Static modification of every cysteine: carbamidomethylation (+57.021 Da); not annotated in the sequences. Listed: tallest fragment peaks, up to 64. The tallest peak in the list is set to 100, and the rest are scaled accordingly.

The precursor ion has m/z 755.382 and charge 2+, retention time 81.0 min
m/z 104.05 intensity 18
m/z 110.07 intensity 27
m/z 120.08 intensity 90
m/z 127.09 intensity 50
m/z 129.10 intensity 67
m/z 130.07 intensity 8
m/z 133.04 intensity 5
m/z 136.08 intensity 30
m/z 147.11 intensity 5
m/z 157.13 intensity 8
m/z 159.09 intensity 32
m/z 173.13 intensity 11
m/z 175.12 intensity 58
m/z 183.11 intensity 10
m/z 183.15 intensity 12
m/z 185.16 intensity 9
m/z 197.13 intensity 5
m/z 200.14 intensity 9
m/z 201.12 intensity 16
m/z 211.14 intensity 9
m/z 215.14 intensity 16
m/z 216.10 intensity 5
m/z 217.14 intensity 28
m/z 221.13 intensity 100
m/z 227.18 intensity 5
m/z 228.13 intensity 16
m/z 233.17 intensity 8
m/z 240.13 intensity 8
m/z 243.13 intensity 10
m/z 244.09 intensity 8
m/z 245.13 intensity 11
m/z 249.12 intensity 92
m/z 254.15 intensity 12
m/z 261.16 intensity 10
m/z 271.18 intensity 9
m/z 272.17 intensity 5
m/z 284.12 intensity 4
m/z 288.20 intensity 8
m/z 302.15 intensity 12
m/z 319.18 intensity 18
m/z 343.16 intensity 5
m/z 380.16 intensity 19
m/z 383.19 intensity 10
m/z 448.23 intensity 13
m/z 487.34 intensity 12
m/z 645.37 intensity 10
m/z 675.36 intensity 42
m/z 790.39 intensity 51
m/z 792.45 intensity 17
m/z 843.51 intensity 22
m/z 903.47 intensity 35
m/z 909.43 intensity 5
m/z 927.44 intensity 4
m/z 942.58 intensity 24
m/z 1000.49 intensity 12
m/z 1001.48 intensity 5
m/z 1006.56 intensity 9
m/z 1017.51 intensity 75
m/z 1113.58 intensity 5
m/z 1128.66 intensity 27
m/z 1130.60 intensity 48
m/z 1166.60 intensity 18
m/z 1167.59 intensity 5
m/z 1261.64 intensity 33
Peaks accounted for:
* 104.05 = M immonium
* 120.08 = F immonium
* 133.04 = C(cam) immonium
* 175.12 = y(1)
* 200.14 = int(LN-28)
* 217.14 = int(ML-28)
* 221.13 = a(2)
* 228.13 = int(LN)
* 245.13 = int(ML)
* 249.12 = b(2)
* 271.18 = y(2)-17
* 288.20 = y(2)
* 343.16 = int(NLD)
* 380.16 = b(3)
* 448.23 = y(3)
* 675.36 = y(5)
* 790.39 = y(6)
* 903.47 = y(7)
* 1000.49 = y(8)-17
* 1017.51 = y(8)
* 1113.58 = y(9)-17
* 1130.60 = y(9)
* 1261.64 = y(10)
Top candidate: TFMLNLDNLCLR
ID confidence: very high
Modifications: only the fixed ones | Theoretical neutral mass: 1508.7480 Da | Species: Dreissena polymorpha | Precursor neutral mass: 1508.749 Da

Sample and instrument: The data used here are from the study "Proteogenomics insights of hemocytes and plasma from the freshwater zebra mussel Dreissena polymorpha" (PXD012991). The sample was sourced from Dreissena polymorpha. Cleaved with trypsin. Instrument used: Q Exactive.